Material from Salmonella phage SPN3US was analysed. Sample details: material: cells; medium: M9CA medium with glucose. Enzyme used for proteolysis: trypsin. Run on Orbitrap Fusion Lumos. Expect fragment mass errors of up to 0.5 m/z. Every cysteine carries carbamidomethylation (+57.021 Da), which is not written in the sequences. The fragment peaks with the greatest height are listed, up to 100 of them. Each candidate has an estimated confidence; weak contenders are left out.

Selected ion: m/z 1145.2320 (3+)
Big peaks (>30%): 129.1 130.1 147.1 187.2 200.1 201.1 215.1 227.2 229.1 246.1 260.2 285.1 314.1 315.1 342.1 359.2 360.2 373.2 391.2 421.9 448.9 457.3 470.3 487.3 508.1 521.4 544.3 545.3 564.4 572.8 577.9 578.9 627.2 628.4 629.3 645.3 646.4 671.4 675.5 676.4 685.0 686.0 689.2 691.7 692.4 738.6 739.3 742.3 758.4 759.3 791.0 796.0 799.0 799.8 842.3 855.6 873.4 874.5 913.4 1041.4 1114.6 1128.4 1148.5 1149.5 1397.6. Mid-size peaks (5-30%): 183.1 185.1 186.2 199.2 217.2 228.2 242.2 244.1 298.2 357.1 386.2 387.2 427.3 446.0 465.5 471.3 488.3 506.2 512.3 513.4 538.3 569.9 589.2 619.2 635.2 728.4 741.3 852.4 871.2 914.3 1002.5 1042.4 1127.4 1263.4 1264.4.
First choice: DVPGHTSFTNAQLLDIMMAQDFQDLTGQVIK (confident)
Modified residues: none
Calculated mass: 3432.6694 Da
Share of listed intensity explained: 25%
Bond coverage: 16 of 30
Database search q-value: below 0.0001
Measured neutral mass: 3432.674 Da
Peak assignments: 544.3 [y5] | 628.4 [b12++] | 147.1 [y1] | 645.3 [y6] | 260.2 [y2] | 359.2 [y3] | 799.0 [b15++] | 873.4 [y8] | 758.4 [y7] | 1148.5 [y10] | 564.4 [b11++] | 215.1 [b2] | 646.4 [y6 M+1] | 855.6 [b16++] | 487.3 [y4] | 741.3 [b14++ or y7-NH3] | 1127.4 [b11] | 244.1 [y4++] | 589.2 [b6-H2O] | 242.2 [y2-H2O] | 185.1 [b4++] | 506.2 [b5]